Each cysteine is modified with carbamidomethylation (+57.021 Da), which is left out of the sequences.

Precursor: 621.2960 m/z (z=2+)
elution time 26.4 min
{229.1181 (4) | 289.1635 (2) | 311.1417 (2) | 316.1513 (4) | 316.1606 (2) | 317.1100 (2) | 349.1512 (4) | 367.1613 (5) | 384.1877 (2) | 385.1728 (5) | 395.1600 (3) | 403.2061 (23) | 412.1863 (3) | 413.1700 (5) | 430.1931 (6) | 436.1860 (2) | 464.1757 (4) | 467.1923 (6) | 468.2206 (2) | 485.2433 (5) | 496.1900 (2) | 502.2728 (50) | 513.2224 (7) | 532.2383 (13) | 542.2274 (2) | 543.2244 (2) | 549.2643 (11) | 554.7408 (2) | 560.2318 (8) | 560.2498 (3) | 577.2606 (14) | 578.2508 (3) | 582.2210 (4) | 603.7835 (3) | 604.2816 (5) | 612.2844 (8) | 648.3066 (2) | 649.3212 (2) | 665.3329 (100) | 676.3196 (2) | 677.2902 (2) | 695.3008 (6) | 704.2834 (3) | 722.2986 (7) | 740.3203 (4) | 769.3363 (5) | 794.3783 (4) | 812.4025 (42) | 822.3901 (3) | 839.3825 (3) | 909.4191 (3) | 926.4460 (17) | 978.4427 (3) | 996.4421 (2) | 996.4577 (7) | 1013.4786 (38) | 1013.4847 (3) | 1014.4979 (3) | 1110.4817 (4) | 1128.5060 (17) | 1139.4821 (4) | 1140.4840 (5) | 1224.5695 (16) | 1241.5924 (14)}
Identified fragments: 289.1635 [y2 +NR]; 403.2061 [y3 +N]; 502.2728 [y4 +V]; 665.3329 [y5 +Y]; 812.4025 [y6 +F]; 926.4460 [y7 +N]; 1013.4786 [y8 +S]; 1128.5060 [y9 +D]; 229.1181 [b2 +LD]; 316.1513 [b3 +S]; 430.1931 [b4 +N]; 577.2606 [b5 +F]; 740.3203 [b6 +Y]; 485.2433 [y4-17]; 648.3066 [y5-17]; 909.4191 [y7-17]; 996.4577 [y8-17]; 412.1863 [b4-18]; 413.1700 [b4-17]; 560.2318 [b5-17]; 549.2643 [a5]; 1241.5924 [prec]; 317.1100 [int DSN]; 349.1512 [int SNF]; 464.1757 [int DSNF]
Suggested sequence: LDSNFYVNNR [99%]
Mass error: -5.0 ppm | Cleavages seen: 8 of 9 | Organism: Caulobacter vibrioides | Neutral mass: 1240.577 Da | Cleavage: one end was not made by the enzyme | Residues whose order the peaks leave open: N9-R10

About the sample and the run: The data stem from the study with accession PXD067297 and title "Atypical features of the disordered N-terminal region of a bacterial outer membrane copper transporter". The sample was taken from Caulobacter vibrioides NA1000. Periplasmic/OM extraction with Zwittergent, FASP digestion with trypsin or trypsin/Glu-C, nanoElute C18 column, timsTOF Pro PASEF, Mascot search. Proteins were cut into peptides with trypsin. The measurements were made on timsTOF Pro.